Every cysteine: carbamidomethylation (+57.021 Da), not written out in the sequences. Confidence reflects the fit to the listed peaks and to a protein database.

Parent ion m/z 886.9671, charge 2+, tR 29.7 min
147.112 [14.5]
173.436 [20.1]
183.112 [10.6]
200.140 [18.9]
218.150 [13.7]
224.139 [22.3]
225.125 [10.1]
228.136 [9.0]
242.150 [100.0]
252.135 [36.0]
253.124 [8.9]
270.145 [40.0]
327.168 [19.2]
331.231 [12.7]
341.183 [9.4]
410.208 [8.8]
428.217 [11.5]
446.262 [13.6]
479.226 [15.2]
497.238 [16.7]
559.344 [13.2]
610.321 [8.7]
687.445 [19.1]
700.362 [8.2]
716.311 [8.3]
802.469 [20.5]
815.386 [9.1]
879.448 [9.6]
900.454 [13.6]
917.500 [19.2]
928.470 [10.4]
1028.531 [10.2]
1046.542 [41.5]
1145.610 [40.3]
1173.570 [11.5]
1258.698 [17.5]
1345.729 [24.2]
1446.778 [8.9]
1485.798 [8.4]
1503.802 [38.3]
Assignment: (ac)-NIGTSLVEDDKLDLAK - 85%
PTMs: acetylation on the N-terminus
Monoisotopic mass: 1771.9204 Da
Precursor mass error: -0.4 ppm
Share of listed intensity explained: 77%
Bonds covered: 14 of 15
From protein: Phosphoglycerate kinase (pgk, Q8RFN7)
Species: Fusobacterium nucleatum
Residues whose order the peaks leave open: N1-I2
Fragment assignments: 242.150 = a2 | 1046.542 = y9 | 1145.610 = y10 | 270.145 = b2 | 1503.802 = y14 | 252.135 = b2-H2O | 1345.729 = y12 | 802.469 = y7 | 327.168 = b3 | 917.500 = y8 | 687.445 = y6 | 200.140 = y2-H2O | 1258.698 = y11 | 497.238 = b5-H2O | 147.112 = y1 | 218.150 = y2 | 446.262 = y4 | 559.344 = y5 | 331.231 = y3 | 428.217 = b4 | 1028.531 = y9-H2O | 1446.778 = y13 | 410.208 = b4-H2O | 610.321 = b6-H2O | 1485.798 = y14-H2O

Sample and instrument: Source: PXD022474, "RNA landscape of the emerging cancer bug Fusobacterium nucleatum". The sample comes from Fusobacterium nucleatum subsp. nucleatum ATCC 23726. Sample details: strain: ATCC 23726. The protease here was trypsin. Fragmentation was carried out by HCD, with Orbitrap Fusion as the instrument.